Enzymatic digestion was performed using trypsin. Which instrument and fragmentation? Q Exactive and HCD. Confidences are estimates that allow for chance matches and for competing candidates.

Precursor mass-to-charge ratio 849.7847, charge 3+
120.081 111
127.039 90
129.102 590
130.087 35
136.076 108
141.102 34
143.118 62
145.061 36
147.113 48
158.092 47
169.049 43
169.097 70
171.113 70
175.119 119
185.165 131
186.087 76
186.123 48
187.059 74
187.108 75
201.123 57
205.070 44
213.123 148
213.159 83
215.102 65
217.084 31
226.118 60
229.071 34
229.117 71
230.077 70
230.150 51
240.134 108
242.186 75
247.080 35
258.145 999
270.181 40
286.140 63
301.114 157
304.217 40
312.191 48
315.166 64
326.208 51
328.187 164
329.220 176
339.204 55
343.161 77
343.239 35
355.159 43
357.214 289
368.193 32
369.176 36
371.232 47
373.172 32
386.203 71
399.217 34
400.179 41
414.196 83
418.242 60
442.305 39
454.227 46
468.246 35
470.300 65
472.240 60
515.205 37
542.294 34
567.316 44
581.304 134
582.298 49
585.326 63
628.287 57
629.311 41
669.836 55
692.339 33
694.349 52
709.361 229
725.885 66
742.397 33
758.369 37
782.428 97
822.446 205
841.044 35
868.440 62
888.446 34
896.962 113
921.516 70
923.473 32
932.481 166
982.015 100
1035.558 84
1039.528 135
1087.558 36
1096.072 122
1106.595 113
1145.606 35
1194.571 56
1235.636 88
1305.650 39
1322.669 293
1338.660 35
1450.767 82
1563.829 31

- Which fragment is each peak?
  y1+ 147.113
y3+ 418.242
y4+ 581.304
y5+ 709.361
y6+ 822.446
y7+ 921.516
y8+ 1035.558
y9+ 1106.595
y10+ 1235.636
y11+ 1322.669
y12+ 1450.767
y12++ 725.885
y13++ 782.428
y16++ 896.962
y17++ 932.481
y18++ 982.015
y19++ 1039.528
y20++ 1096.072
y21++ 1145.606
b2+ 145.061
b3+ 258.145
b4+ 357.214
b5+ 470.300
b6+ 585.326
y1-H2O+ 129.102
y1-NH3+ 130.087
y5-NH3+ 692.339
y11-NH3+ 1305.650
y16-NH3++ 888.446
y17-H2O++ 923.473
y20-NH3++ 1087.558
b3-H2O+ 240.134
b4-H2O+ 339.204
b6-H2O+ 567.316
a3+ 230.150
a4+ 329.220
a5+ 442.305
int(GL-CO) 143.118
int(AN-CO) 158.092
int(GL) 171.113
int(LV-CO) 185.165
int(AN) 186.087
int(DV-CO) 187.108
int(LD-CO) 201.123
int(LV) 213.159
int(DV) 215.102
int(SE) 217.084
int(LD) 229.117
int(GGD) 230.077
int(LK) 242.186
int(GLV) 270.181
int(DVA) 286.140
int(AGGD) 301.114
int(VLD) 328.187
int(DVAG) 343.161
int(EANV) 414.196
imm Y 136.076

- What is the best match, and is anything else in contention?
  #1 SGLVLDVAGGDLKSEANVIQYDRK (99%)